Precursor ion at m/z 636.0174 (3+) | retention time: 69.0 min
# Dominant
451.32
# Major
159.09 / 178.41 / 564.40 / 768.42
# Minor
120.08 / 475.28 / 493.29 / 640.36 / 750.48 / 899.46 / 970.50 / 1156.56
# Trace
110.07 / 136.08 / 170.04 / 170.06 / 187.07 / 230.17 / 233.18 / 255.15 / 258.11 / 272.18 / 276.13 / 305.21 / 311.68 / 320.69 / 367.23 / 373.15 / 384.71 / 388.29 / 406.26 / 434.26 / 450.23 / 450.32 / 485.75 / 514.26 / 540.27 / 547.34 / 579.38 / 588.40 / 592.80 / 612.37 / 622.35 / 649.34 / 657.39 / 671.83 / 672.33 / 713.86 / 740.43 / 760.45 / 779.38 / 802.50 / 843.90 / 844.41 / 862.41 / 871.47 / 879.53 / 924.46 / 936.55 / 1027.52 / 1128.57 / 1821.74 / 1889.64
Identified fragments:
451.32 y1
564.40 y2
750.48 y3
879.53 y4
936.55 y5
406.26 b1
493.29 b2
640.36 b3
768.42 b4
899.46 b5
970.50 b6
1027.52 b7
1156.56 b8
367.23 y3-NH3++
475.28 b2-H2O
622.35 b3-H2O
612.37 a3
740.43 a4
871.47 a5
1128.57 a8
187.07 int GE
258.11 int AGE
276.13 int FQ
373.15 int GEW
120.08 Imm-F
159.09 Imm-W
305.21 whole tag
Candidate: [+304.2071]-TSFQMAGEWLK[+304.2071], 99%
Mods: a TMTpro tag on the N-terminus and a TMTpro tag on K11
Chemical formula: C75[13C]14H138N16[15N]4O23S
Bond coverage: 10 of 10
Neutral mass: 1905.030 Da
Residues whose order the peaks leave open: none

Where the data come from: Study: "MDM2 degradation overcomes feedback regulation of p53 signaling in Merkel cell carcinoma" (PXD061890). Sample from Homo sapiens. Proteolytic enzyme: trypsin. For these measurements the instrument was Orbitrap Fusion Lumos and fragmentation was done by HCD.